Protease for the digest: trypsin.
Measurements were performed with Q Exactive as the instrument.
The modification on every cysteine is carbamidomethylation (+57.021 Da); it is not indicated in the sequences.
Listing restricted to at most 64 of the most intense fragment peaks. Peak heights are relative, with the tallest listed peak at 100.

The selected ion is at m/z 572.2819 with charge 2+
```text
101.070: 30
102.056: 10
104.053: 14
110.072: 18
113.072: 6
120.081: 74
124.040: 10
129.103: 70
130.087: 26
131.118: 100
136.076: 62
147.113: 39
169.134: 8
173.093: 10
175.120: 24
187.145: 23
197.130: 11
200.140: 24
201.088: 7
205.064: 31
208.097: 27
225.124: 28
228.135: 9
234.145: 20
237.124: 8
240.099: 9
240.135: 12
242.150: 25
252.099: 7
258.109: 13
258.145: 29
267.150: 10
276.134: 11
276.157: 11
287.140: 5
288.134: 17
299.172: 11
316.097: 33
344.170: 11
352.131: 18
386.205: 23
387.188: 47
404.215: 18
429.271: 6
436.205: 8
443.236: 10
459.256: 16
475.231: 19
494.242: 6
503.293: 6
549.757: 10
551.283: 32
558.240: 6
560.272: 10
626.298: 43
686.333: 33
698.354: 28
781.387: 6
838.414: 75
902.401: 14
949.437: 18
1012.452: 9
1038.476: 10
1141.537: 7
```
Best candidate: LQGM(+15.99)FFQEK
Probability: 0.99
Mods: oxidation on M4
Precursor error: +5.4 ppm
Matched intensity: 47%
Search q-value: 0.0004
Order not shown by the fragments: L1-Q2
Ion assignments:
101.070  Imm-Q
102.056  Imm-E
104.053  Imm-M
120.081  Imm-F
129.103  y1-H2O
130.087  y1-NH3
147.113  y1
225.124  b2-NH3
242.150  b2
258.145  y2-H2O
276.157  y2
299.172  b3
352.131  int GM(+15.99)F
386.205  y3-H2O
387.188  y3-NH3
404.215  y3
551.283  y4
698.354  y5
781.387  y6-CH4SO
838.414  y7-CH4SO
902.401  y7
1012.452  y8-H2O